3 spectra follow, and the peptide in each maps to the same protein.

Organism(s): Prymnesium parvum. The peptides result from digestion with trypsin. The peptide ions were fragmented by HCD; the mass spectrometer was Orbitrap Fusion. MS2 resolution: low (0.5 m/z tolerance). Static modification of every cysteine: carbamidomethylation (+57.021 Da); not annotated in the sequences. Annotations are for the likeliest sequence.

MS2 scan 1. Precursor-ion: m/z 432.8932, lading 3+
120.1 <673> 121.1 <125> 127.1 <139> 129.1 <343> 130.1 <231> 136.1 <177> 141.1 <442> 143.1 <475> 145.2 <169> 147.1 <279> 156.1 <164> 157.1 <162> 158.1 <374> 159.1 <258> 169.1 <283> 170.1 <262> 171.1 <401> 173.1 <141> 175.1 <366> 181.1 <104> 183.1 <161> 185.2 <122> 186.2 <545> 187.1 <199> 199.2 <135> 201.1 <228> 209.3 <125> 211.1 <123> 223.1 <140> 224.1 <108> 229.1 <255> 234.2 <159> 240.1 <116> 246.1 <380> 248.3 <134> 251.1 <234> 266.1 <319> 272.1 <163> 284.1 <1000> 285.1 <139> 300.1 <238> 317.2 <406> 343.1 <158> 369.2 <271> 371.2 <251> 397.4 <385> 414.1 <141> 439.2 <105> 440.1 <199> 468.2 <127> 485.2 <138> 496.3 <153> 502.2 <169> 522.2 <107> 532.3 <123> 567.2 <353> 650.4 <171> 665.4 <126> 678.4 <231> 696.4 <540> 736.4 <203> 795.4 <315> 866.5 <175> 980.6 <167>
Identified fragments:
m/z 129.1: y1-H2O
m/z 147.1: y1
m/z 158.1: a2
m/z 169.1: b2-NH3
m/z 186.2: b2
m/z 199.2: y3++
m/z 266.1: y7+++ or y2-H2O
m/z 284.1: y2
m/z 300.1: b3-NH3
m/z 317.2: b3
m/z 397.4: y3
m/z 414.1: b4-NH3
m/z 485.2: b5-NH3
m/z 496.3: y4
m/z 502.2: b5
m/z 567.2: y5
m/z 696.4: y6
m/z 795.4: y7
m/z 866.5: y8
m/z 980.6: y9
Matches:
* ANMNAVEAVLHK (99%)

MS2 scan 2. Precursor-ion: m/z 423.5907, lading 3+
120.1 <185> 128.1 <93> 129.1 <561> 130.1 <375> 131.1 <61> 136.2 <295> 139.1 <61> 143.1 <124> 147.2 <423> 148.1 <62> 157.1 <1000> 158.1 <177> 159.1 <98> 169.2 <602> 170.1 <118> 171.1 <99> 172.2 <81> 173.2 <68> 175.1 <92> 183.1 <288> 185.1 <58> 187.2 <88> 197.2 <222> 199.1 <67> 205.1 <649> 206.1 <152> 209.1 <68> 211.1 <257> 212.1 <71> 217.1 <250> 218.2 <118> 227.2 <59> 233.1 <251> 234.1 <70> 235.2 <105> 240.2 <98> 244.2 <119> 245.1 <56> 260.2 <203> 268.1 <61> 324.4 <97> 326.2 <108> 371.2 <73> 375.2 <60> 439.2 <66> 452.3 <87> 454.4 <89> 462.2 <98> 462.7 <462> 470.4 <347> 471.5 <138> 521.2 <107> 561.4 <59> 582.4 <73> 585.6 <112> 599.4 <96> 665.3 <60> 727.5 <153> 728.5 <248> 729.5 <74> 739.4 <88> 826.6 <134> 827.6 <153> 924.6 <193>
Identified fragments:
m/z 129.1: y1-H2O
m/z 147.2: y1
m/z 187.2: y3++
m/z 205.1: a2
m/z 233.1: b2
m/z 260.2: y2
m/z 462.7: y8++
m/z 470.4: y4
m/z 471.5: y4 iso1
m/z 727.5: y6
m/z 826.6: y7
Matches:
* TMLPVEKPLLK (99%)

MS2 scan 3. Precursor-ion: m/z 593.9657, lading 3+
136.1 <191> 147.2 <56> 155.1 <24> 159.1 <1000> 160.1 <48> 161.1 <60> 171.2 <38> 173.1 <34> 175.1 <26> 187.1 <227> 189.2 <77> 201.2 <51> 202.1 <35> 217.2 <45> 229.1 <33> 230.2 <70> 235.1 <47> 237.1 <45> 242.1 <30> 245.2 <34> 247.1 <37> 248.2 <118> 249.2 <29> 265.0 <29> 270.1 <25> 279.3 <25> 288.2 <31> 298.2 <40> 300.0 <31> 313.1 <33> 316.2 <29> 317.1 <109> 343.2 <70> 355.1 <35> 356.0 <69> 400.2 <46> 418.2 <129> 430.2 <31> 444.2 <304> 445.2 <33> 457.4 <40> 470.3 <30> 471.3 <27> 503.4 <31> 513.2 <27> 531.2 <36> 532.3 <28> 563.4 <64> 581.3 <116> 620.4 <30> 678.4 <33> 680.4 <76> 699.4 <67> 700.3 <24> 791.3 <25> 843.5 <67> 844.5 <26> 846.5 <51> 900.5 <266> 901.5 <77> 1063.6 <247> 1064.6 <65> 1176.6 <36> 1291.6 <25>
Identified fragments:
m/z 136.1: imm. Y
m/z 147.2: y1
m/z 159.1: a2
m/z 187.1: b2
m/z 230.2: y2-H2O
m/z 248.2: y2
m/z 270.1: b3-H2O
m/z 288.2: b3
m/z 444.2: y4
m/z 445.2: y4 iso1
m/z 563.4: y5-H2O
m/z 581.3: y5
m/z 680.4: y6
m/z 699.4: b7-H2O
m/z 843.5: y7
m/z 844.5: y7 iso1
m/z 900.5: y8
m/z 901.5: y8 iso1
m/z 1063.6: y9
m/z 1064.6: y9 iso1
m/z 1176.6: y10
m/z 1291.6: y11
Matches:
* SVTSNDLYGYVHPVTK (99%)

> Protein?
Uncharacterized protein (AB1Y20_001598, A0AB34K876).